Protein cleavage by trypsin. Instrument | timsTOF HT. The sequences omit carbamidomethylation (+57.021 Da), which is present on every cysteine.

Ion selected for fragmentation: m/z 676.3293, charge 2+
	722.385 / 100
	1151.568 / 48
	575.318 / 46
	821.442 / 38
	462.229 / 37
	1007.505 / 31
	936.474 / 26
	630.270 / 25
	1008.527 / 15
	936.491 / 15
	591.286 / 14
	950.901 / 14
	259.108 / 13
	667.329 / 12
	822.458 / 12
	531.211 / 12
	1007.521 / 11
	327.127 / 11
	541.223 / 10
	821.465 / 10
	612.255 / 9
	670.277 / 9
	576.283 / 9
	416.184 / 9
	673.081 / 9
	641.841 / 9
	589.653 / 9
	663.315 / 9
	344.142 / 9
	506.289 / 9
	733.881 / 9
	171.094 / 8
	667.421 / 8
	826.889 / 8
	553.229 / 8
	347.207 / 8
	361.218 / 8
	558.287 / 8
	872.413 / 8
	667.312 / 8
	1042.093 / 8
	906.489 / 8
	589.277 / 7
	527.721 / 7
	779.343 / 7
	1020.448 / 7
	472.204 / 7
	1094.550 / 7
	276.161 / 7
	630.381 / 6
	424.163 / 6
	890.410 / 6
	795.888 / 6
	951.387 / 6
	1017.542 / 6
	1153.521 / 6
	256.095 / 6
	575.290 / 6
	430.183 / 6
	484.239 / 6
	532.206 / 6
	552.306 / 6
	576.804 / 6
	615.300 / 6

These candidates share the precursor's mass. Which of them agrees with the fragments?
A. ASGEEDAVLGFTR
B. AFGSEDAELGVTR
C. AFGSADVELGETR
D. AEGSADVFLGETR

D; AEGSADVFLGETR. Count of matched b and y ions: 3 for A, 1 for B, 4 for C and 14 for D.

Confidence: confident
Fragment assignments:
276.161,y2
462.229,y4
575.318,y5
722.385,y6
821.442,y7
936.474,y8
1007.521,y9
1094.550,y10
1151.568,y11
576.283,y11^2
416.184,b5
531.211,b6
630.270,b7
890.410,b9
558.287,y5-NH3
327.127,b4-H2O
612.255,b7-H2O
872.413,b9-H2O
667.329,precursor-H2O^2